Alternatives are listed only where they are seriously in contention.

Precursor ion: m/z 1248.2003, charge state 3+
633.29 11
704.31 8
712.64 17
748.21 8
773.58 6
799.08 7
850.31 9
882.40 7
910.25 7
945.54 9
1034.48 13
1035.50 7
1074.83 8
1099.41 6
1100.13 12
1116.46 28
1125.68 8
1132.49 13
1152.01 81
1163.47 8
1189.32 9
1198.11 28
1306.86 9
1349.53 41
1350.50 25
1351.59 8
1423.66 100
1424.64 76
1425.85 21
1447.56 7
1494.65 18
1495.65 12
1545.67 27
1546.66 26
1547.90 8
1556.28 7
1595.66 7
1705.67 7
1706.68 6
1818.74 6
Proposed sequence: [TMT6plex]-GC[Carbamidomethyl]GEGC[Carbamidomethyl]GPQGC[Carbamidomethyl]PVC[Carbamidomethyl]LAEETAPYESNEAC[Carbamidomethyl]GQLR
Estimated confidence: 0.90
Modified residues: a TMT 6/10/11-plex tag on the N-terminus, carbamidomethylation on C2, carbamidomethylation on C6, carbamidomethylation on C11, carbamidomethylation on C14 and carbamidomethylation on C28
Formula: C147[13C]4H237N44[15N]O56S5
Precursor mass error: +0.0 ppm
Protein match: IgGFc-binding protein (FCGBP, Q9Y6R7)
Protein's organism: Homo sapiens
Measured neutral mass: 3741.579 Da
Order not shown by the fragments: G1-C6, G7-Q9, G10-C11, P12-V13, P21-Y22, S24-E26, A27-R32
What each peak is:
633.29 11 y5+ or b4+
704.31 8 y6+
712.64 17 y12++
748.21 8 unknown
773.58 6 unknown
799.08 7 unknown
850.31 9 b6+
882.40 7 unknown
910.25 7 unknown
945.54 9 b16++
1034.48 13 y9+
1035.50 7 y9+ 13C
1074.83 8 b18++
1099.41 6 y19++
1100.13 12 unknown
1116.46 28 unknown
1125.68 8 unknown
1132.49 13 b9+
1152.01 81 unknown
1163.47 8 y10+
1189.32 9 unknown
1198.11 28 unknown
1306.86 9 unknown
1349.53 41 b11+
1350.50 25 b11+ 13C
1351.59 8 unknown
1423.66 100 y12+
1424.64 76 y12+ 13C
1425.85 21 unknown
1447.56 7 unknown
1494.65 18 y13+
1495.65 12 y13+ 13C
1545.67 27 b13+
1546.66 26 b13+ 13C
1547.90 8 unknown
1556.28 7 unknown
1595.66 7 y14+
1705.67 7 b14+
1706.68 6 unknown
1818.74 6 b15+

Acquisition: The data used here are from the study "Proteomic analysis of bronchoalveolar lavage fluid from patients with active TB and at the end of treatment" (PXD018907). Sampled organism(s): Homo sapiens. Exploratory study of the host proteome in bronchoalveolar lavage fluid supernatant from tuberculosis patients, comparing active pretreatment TB cases with clinically cured patients at the end of standard 6-month therapy (one of whom later relapsed). All ten patient samples were multiplexed in a single TMT 10-plex set and fractionated into 10 fractions before LC-MS. Experimental condition: material: bronchoalveolar lavage fluid supernatant; mixed groups: active TB pretreatment and end of treatment in one TMT set; extract: albumin and IgG depleted, C18 StageTip fractionated peptides; fraction: fraction 2. Protease: trypsin. The instrument was Orbitrap Fusion Lumos, and the fragmentation method was CID. The fragment scans are low resolution (about ±0.5 m/z).